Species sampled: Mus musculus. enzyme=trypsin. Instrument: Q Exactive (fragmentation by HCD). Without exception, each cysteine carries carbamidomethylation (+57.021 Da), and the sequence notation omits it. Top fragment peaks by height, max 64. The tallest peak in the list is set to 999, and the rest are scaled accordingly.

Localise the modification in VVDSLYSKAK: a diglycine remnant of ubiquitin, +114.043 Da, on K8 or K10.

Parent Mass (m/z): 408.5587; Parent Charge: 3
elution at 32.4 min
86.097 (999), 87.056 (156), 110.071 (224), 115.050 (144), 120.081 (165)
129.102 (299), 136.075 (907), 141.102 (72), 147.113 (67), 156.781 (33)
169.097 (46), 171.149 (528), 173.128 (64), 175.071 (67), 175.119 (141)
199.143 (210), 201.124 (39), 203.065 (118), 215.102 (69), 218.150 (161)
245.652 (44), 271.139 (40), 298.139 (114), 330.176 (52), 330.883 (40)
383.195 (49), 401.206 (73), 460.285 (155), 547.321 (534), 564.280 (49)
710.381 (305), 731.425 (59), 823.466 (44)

Modification site K8, peptide VVDSLYSK(gg)AK. The modification must be on K8, not on K10, to fit y1 at 147.113 and y2 at 218.150.

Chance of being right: 0.99
What each peak is:
86.097  Imm-L/I
129.102  y1-H2O
136.075  Imm-Y
147.113  y1
171.149  a2
175.071  internal-DS-CO
199.143  b2
201.124  y2-NH3
203.065  internal-DS
215.102  internal-VD
218.150  y2
330.176  internal-SK(gg)
383.195  b4-H2O
401.206  b4
460.285  y3
547.321  y4
564.280  internal-YSK(gg)A
710.381  y5
823.466  y6